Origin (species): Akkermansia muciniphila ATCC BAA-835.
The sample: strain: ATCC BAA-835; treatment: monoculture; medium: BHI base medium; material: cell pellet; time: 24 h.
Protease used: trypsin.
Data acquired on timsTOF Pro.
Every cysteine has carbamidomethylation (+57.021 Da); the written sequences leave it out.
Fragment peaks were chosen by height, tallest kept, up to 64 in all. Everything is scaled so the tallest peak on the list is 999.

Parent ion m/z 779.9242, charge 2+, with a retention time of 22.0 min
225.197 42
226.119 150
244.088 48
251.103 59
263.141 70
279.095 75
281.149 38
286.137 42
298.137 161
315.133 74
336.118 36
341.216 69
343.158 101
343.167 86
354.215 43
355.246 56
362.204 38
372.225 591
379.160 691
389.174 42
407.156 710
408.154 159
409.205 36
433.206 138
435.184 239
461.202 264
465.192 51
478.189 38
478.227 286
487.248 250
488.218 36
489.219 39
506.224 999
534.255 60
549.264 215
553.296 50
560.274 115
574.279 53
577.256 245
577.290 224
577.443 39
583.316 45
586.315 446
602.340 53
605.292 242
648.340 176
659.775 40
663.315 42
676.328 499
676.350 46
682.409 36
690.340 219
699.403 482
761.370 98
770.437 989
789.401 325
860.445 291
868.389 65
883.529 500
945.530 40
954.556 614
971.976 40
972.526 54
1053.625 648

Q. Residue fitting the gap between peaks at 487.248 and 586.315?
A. Difference 99.067, in line with valine (V) (residue mass 99.068).

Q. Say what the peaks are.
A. 226.12 [int. PQ] | 244.09 [b3] | 251.10 [int. DY-CO] | 279.10 [int. DY] | 336.12 [int. GDY] | 362.20 [int. YVV] | 372.23 [y3] | 379.16 [a4] | 407.16 [b4] | 435.18 [int. GDYV] | 478.23 [a5] | 487.25 [y4] | 488.22 [b5-H2O] | 506.22 [b5] | 586.32 [y5] | 605.29 [b6] | 676.33 [b7] | 699.40 [y6] | 770.44 [y7] | 789.40 [b8] | 860.45 [b9] | 883.53 [y8] | 954.56 [y9] | 1053.63 [y10]

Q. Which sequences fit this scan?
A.
* AGDYVVALAIVDPQK | very strong, 99%

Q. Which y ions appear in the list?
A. y3, y4, y5, y6, y7, y8, y9 and y10.

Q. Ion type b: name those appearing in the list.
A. b3, b4, b5, b6, b7, b8 and b9.

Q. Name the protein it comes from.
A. DNA topoisomerase (ATP-hydrolyzing) (Amuc_1286, B2URM6), residues 731 to 745.